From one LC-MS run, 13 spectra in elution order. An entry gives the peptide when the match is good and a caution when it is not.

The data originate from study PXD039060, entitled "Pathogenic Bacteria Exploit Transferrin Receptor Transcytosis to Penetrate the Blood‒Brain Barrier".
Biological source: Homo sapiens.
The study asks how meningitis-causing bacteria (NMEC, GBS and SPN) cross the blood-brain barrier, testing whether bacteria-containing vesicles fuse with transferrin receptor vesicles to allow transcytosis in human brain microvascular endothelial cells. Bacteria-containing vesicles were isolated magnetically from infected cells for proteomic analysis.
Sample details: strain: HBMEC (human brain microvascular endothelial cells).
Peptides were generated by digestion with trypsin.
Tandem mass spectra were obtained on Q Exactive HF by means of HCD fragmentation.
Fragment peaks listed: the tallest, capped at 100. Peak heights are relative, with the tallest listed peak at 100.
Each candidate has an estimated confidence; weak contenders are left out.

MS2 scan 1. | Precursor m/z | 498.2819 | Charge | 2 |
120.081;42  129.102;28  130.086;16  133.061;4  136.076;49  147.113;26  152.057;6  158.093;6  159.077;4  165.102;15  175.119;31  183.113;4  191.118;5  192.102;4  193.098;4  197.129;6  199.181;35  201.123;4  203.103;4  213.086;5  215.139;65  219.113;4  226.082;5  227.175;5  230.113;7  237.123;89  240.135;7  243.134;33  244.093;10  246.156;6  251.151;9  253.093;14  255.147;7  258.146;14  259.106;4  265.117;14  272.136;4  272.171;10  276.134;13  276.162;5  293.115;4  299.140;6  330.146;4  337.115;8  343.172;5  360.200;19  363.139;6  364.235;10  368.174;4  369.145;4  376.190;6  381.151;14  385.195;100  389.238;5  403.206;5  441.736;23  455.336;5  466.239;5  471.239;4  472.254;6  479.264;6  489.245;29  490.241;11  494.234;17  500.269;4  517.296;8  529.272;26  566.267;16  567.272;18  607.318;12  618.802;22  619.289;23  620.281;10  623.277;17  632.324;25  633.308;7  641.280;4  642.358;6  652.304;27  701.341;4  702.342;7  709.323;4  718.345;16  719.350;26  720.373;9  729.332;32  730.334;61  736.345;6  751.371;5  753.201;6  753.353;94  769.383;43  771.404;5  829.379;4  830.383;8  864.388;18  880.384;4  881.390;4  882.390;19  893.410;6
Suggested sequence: LLHDQIEK
Assignment confidence: 0.99
PTMs: none
Formula: C44H74N12O14
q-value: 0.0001
Order not shown by the fragments: I6-E7
Annotation:
129.102: y(1)-H2O
130.086: y(1)-NH3
147.113: y(1)
199.181: a(2)
227.175: b(2)
240.135: b(4)²⁺
258.146: y(2)-H2O
364.235: b(3)
376.190: y(6)-H2O²⁺
381.151: int HDQ
385.195: y(6)²⁺
389.238: y(3)
441.736: y(7)²⁺
479.264: b(4)
494.234: int LHDQ
500.269: y(4)-NH3
517.296: y(4)
607.318: b(5)
632.324: y(5)
751.371: y(6)-H2O
769.383: y(6)
Apparently also in the isolation window: LETYENAR/2 at m/z 498.25, with y(1) 175.119, b(2) 243.134, y(2) 246.156, y(3) 360.200, y(4) 489.245, y(5) 652.304, y(6) 753.353, y(7) 882.390

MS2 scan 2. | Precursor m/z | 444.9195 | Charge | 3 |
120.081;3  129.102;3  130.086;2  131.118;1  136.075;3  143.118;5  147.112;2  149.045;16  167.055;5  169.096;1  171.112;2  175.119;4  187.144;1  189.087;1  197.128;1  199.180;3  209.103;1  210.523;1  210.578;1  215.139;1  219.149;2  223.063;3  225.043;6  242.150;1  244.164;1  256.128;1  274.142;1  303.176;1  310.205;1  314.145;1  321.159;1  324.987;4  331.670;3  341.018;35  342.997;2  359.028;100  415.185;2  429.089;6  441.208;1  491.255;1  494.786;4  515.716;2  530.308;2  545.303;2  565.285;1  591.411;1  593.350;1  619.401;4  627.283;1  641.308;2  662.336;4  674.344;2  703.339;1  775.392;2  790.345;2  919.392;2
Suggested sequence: TSTVSADLANLLK
Assignment confidence: 0.90
PTMs: none
Formula: C57H101N15O21
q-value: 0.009
Order not shown by the fragments: T1-S2, T3-L8
Annotation:
129.102: y(1)-H2O
130.086: y(1)-NH3
147.112: y(1)
187.144: y(3)²⁺
189.087: b(2)
244.164: y(4)²⁺
775.392: b(8)

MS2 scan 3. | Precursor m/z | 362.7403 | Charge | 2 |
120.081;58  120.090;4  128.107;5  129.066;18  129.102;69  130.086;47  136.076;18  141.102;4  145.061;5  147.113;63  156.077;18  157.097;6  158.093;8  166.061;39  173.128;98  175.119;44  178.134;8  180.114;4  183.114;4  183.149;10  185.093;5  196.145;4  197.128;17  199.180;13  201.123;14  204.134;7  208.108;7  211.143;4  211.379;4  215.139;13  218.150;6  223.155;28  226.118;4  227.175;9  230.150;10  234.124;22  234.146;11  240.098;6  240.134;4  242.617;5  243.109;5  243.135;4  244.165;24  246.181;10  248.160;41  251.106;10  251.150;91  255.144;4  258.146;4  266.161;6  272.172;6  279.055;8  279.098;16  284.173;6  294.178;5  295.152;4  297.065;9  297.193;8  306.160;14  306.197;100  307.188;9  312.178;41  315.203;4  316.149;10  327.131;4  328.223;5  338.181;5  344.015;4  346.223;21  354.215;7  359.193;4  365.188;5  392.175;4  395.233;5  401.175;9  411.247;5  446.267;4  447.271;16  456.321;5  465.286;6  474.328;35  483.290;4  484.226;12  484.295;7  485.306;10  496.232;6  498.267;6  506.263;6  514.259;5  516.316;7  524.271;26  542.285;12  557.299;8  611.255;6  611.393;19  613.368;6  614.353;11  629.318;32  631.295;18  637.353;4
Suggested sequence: KPALAPK
Assignment confidence: 0.45
Other contenders: KPAIAPK (0.45)
Annotation, taking the likeliest candidate:
129.102: y(1)-H2O
130.086: y(1)-NH3
147.113: y(1)
197.128: b(4)-NH3²⁺
244.165: y(2)
297.193: b(3)
315.203: y(3)

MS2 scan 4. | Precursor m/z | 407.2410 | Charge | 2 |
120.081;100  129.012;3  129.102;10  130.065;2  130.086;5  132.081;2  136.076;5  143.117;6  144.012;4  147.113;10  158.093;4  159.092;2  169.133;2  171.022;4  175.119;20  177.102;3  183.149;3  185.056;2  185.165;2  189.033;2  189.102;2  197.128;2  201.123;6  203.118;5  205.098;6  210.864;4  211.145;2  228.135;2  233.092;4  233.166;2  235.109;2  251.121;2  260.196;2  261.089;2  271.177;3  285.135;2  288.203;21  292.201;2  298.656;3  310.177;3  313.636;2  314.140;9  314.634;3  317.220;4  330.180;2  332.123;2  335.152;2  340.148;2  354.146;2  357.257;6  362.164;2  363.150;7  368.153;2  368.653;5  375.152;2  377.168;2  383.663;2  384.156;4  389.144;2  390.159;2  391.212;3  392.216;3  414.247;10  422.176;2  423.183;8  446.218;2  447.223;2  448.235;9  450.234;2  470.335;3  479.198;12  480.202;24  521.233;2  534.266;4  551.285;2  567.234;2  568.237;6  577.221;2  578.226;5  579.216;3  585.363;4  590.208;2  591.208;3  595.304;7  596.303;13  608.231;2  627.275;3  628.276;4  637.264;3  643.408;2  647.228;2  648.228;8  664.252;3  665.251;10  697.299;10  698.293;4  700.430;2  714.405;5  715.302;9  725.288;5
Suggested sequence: VEDLPLK
Assignment confidence: 0.90
PTMs: none
Formula: C37H64N8O12
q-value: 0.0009
Order not shown by the fragments: L4-P5
Annotation:
129.102: y(1)-H2O
130.086: y(1)-NH3
147.113: y(1)
201.123: a(2)
260.196: y(2)
470.335: y(4)
585.363: y(5)
714.405: y(6)

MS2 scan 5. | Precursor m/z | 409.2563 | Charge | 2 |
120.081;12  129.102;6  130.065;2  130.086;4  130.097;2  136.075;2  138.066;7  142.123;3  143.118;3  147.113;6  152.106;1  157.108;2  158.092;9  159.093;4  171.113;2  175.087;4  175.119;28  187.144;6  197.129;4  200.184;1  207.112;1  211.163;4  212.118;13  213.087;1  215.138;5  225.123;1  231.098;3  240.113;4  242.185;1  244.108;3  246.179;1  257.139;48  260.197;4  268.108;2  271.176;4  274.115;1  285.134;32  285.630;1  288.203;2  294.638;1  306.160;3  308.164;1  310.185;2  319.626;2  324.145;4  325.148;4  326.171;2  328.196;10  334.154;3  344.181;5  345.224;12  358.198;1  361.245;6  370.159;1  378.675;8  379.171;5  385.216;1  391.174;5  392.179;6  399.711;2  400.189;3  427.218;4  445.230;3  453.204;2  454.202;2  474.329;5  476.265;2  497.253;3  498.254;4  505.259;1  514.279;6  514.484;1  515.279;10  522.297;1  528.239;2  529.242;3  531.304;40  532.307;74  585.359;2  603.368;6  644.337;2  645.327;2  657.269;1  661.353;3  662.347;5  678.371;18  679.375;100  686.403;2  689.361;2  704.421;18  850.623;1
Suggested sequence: ITELTLK
Assignment confidence: 0.90
PTMs: none
Formula: C37H68N8O12
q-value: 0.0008
Order not shown by the fragments: none
Annotation:
129.102: y(1)-H2O
130.086: y(1)-NH3
147.113: y(1)
187.144: a(2)
197.129: b(2)-H2O
215.138: b(2)
242.185: y(2)-H2O
260.197: y(2)
326.171: b(3)-H2O
344.181: b(3)
361.245: y(3)
474.329: y(4)
585.359: y(5)-H2O
603.368: y(5)
686.403: y(6)-H2O
704.421: y(6)

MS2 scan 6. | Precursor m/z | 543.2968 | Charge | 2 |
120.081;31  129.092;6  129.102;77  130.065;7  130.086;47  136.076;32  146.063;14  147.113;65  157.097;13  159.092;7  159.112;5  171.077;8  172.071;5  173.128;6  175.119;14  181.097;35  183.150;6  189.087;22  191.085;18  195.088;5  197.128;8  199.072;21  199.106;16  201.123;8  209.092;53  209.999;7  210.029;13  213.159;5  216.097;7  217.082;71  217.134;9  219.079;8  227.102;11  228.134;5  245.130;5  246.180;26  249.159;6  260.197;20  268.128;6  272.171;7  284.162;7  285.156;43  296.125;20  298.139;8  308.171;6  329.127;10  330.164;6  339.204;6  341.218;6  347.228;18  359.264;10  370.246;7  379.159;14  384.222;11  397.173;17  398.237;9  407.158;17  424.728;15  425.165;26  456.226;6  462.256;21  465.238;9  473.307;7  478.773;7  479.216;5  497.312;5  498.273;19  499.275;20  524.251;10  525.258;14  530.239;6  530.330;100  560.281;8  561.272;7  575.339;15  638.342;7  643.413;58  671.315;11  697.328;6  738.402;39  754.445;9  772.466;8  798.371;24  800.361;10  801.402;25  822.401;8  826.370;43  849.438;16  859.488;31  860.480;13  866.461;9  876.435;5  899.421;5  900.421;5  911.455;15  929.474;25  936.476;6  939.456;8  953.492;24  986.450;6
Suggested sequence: EPSEIGNLVK
Assignment confidence: 0.99
PTMs: none
Formula: C47H80N12O17
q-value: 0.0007
Order not shown by the fragments: S3-E4
Annotation:
129.102: y(1)-H2O
130.086: y(1)-NH3
147.113: y(1)
199.106: a(2)
209.092: b(2)-H2O
227.102: b(2)
246.180: y(2)
285.156: int IGN
296.125: b(3)-H2O
330.164: int SEI
359.264: y(3)
384.222: int GNLV
398.237: int IGNL
425.165: b(4)-H2O
473.307: y(4)
478.773: y(9)²⁺
530.330: y(5)
643.413: y(6)
754.445: y(7)-H2O
822.401: b(8)-H2O
859.488: y(8)
Apparently also in the isolation window: MSQYLDSLK/2 at m/z 542.77, with b(2) 219.079, y(2) 260.197, y(3) 347.228, y(4) 462.256, y(5) 575.339, y(6) 738.402, y(7) 866.461, y(8) 953.492

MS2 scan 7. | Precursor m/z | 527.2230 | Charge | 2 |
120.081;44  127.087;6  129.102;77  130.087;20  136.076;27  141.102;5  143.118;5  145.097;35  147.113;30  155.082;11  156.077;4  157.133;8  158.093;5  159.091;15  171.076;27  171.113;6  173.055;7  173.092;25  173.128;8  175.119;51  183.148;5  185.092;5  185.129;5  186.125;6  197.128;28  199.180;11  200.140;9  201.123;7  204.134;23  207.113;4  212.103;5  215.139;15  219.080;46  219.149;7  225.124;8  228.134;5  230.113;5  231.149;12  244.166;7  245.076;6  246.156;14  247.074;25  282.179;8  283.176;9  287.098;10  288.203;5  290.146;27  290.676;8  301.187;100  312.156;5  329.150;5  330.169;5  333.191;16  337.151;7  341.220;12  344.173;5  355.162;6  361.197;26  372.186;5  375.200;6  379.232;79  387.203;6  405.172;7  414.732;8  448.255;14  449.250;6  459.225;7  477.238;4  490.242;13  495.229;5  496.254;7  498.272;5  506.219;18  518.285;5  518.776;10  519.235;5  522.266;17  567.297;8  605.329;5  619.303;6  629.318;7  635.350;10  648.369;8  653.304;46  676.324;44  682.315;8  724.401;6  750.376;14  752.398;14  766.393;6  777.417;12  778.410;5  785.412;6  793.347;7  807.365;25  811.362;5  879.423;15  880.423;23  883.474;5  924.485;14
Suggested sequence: DMMGLTDDR
Assignment confidence: 0.99
PTMs: none
Formula: C40H68N12O17S2
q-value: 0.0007
Order not shown by the fragments: D1-M2
Annotation:
158.093: y(1)-NH3
175.119: y(1)
219.080: a(2)
247.074: b(2)
290.146: y(2)
405.172: y(3)
506.219: y(4)
619.303: y(5)
676.324: y(6)
807.365: y(7)

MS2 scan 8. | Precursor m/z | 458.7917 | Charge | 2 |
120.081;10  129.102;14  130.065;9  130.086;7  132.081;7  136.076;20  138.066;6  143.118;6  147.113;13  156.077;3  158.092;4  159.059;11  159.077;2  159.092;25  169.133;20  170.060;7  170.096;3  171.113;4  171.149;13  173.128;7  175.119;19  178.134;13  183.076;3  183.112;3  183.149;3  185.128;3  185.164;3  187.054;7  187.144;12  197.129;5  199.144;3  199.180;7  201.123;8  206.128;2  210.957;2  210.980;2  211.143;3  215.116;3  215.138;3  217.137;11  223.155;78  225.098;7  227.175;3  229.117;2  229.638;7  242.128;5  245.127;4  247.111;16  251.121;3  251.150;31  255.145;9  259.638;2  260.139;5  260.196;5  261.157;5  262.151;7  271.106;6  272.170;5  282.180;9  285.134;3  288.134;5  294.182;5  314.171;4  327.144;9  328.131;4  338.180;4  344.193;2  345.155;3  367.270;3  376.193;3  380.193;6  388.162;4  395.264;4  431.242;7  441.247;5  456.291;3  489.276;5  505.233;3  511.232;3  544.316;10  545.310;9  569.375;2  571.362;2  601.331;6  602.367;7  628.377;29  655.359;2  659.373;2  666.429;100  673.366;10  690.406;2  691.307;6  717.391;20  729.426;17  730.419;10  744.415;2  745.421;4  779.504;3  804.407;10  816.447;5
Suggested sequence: HIPLALPR
Assignment confidence: 0.99
PTMs: none
Formula: C43H73N13O9
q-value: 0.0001
Order not shown by the fragments: A5-L6
Annotation:
158.092: y(1)-NH3
175.119: y(1)
223.155: a(2)
251.150: b(2)
255.145: y(2)-NH3
272.170: y(2)
282.180: int PLA
395.264: int IPLA
456.291: y(4)
569.375: y(5)
666.429: y(6)
779.504: y(7)

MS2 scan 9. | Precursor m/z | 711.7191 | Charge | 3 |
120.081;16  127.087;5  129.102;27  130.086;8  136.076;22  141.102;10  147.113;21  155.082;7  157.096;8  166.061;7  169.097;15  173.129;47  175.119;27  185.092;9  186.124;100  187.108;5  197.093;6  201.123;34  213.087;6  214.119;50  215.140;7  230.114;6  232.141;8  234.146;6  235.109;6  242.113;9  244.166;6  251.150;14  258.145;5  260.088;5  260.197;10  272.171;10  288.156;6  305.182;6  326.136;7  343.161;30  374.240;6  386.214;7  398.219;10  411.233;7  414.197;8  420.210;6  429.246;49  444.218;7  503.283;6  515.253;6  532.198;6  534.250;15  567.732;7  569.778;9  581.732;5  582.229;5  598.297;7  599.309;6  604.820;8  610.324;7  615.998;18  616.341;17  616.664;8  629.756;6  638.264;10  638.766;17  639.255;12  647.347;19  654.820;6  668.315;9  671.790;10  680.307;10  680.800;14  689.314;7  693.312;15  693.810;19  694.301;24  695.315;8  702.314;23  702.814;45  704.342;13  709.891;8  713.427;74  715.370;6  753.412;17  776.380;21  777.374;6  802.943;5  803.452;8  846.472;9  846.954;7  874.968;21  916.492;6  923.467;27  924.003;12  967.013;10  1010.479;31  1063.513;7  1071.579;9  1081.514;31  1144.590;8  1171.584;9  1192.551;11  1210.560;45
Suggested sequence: TVSPGSVSPIHGQGQVVENLK
Assignment confidence: 0.99
PTMs: none
Formula: C92H153N27O31
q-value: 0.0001
Order not shown by the fragments: T1-V2, G5-S6, P9-I10, G12-V17
Annotation:
129.102: y(1)-H2O
130.086: y(1)-NH3
147.113: y(1)
173.129: a(2)
201.123: b(2)
260.197: y(2)
288.156: b(3)
374.240: y(3)
503.283: y(4)
604.820: y(11)²⁺
610.324: b(7)-H2O
615.998: y(18)³⁺
709.891: y(13)²⁺
715.370: b(8)
753.412: y(14)²⁺
802.943: y(15)²⁺
803.452: y(15)²⁺ M+1
874.968: y(17)²⁺
967.013: y(19)²⁺
1071.579: y(10)

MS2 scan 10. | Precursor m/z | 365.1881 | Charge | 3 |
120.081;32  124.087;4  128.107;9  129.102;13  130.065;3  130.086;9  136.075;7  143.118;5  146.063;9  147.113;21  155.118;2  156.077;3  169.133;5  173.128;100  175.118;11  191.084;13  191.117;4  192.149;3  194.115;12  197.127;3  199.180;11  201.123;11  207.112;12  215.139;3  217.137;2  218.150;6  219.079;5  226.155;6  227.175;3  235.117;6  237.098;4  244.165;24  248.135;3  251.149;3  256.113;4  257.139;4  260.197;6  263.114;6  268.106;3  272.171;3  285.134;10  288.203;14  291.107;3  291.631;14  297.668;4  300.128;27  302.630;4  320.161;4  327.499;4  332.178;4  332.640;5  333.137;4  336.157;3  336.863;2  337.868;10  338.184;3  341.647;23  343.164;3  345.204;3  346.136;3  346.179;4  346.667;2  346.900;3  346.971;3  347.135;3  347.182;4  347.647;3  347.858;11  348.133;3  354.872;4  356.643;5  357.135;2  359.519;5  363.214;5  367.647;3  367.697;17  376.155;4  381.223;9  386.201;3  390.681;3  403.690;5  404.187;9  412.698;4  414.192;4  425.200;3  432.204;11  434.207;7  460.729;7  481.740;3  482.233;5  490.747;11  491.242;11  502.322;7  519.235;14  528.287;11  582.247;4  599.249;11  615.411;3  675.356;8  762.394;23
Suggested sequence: SIMSFFHPK
Assignment confidence: 0.99
PTMs: none
Formula: C52H76N12O12S
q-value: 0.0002
Order not shown by the fragments: S1-I2
Annotation:
120.081: Imm-F
129.102: y(1)-H2O
130.086: y(1)-NH3
147.113: y(1)
173.128: a(2)
191.117: y(3)²⁺
201.123: b(2)
226.155: y(2)-H2O
244.165: y(2)
338.184: y(5)²⁺
363.214: y(3)-H2O
381.223: y(3)
432.204: int FFH
519.235: int SFFH
528.287: y(4)
675.356: y(5)
762.394: y(6)

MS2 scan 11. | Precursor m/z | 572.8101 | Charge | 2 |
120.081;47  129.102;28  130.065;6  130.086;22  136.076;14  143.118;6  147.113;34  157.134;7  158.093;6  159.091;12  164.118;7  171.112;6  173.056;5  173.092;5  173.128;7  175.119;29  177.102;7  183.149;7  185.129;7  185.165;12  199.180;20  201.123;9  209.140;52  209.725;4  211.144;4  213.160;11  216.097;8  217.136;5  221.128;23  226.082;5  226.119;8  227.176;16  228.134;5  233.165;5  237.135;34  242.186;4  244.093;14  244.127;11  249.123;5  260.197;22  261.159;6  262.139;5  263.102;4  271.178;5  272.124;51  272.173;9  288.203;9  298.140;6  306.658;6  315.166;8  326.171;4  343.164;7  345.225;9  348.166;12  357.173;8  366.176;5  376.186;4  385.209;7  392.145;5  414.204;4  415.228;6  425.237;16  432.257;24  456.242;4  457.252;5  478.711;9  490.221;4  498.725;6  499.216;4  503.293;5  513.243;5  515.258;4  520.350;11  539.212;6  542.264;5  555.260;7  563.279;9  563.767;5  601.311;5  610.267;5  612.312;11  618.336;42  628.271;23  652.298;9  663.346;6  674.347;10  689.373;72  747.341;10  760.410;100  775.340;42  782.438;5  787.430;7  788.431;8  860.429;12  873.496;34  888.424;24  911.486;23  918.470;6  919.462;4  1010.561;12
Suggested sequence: GDVLAAWSGIR
Assignment confidence: 0.90
PTMs: none
Formula: C51H81N15O15
Order not shown by the fragments: G1-D2
Annotation:
158.093: y(1)-NH3
159.091: Imm-W
173.056: b(2)
175.119: y(1)
244.127: a(3)
271.178: y(2)-NH3
272.124: b(3)
288.203: y(2)
345.225: y(3)
385.209: b(4)
415.228: y(4)-NH3
432.257: y(4)
456.242: b(5)
601.311: y(5)-NH3
618.336: y(5)
689.373: y(6)
760.410: y(7)
873.496: y(8)

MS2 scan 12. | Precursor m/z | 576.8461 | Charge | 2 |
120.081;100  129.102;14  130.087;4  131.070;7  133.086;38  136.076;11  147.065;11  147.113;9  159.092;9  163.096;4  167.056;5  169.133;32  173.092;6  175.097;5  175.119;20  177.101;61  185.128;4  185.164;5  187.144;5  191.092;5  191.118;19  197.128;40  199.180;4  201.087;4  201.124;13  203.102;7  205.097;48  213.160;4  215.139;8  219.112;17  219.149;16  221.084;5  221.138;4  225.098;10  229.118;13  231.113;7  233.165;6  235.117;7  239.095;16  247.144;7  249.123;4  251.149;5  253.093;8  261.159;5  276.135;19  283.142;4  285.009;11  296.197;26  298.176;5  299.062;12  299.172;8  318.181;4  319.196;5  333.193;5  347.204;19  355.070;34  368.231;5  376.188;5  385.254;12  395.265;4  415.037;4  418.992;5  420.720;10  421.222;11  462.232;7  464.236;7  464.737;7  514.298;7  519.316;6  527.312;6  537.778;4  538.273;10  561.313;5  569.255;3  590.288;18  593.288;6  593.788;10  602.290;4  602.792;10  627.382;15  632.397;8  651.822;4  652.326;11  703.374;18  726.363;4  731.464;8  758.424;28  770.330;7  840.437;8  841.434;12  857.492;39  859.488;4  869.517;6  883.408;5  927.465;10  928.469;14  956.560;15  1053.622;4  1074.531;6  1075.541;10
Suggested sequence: VPVVMLEPIR
Assignment confidence: 0.99
PTMs: none
Formula: C53H93N13O13S
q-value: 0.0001
Order not shown by the fragments: P8-I9
Annotation:
169.133: a(2)
175.119: y(1)
197.128: b(2)
296.197: b(3)
368.231: y(3)-NH3
385.254: y(3)
395.265: b(4)
514.298: y(4)
527.312: y(9)²⁺
627.382: y(5)
758.424: y(6)
857.492: y(7)
956.560: y(8)
1053.622: y(9)
Apparently also in the isolation window: GFAFVEFSHLQDATR/3 at m/z 575.62, with b(2) 205.097, b(3) 276.135, y(3) 347.204, y(4) 462.232, y(5) 590.288, y(6) 703.374, y(7) 840.437, y(8) 927.465, y(9) 1074.531

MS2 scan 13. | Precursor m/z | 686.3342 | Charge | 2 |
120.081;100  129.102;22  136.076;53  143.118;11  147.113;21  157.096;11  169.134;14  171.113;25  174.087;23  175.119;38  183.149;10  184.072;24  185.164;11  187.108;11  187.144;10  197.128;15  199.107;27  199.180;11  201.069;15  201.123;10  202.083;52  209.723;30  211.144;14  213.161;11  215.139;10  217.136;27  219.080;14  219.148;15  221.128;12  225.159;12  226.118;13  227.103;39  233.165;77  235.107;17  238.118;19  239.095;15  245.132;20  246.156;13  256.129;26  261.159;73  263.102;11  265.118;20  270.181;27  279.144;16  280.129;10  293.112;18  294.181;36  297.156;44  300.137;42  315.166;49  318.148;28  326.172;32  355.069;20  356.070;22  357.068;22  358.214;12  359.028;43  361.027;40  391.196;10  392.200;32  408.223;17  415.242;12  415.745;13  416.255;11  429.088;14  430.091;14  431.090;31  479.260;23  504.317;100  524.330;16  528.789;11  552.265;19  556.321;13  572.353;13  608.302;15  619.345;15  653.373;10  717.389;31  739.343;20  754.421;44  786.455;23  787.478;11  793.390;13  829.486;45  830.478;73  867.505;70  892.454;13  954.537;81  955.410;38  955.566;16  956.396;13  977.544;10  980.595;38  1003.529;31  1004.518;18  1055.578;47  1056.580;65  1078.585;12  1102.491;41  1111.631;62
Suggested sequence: LGVFSEMEANFK
Assignment confidence: 0.90
PTMs: none
Formula: C62H94N14O19S
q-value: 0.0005
Order not shown by the fragments: L1-G2, S5-E6
Annotation:
120.081: Imm-F
129.102: y(1)-H2O
143.118: a(2)
147.113: y(1)
171.113: b(2)
270.181: b(3)
294.181: y(2)
391.196: y(3)-NH3
408.223: y(3)
479.260: y(4)
608.302: y(5)
739.343: y(6)
955.410: y(8)
1102.491: y(9)